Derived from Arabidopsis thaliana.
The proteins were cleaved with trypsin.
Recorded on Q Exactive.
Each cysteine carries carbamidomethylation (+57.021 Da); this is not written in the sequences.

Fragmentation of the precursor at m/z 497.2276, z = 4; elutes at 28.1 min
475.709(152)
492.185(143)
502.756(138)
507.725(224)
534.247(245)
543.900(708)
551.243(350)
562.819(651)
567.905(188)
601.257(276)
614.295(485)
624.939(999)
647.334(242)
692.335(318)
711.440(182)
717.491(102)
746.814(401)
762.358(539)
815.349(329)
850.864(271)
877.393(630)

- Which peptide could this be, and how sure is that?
  IATAHDFESHDDITEER - high

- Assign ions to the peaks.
  507.73  y8^2
534.25  y4
543.90  y13^3
551.24  y9^2
601.26  y15^3
624.94  y16^3
647.33  y5
746.81  y12^2
762.36  y6
815.35  y13^2
850.86  y14^2
877.39  y7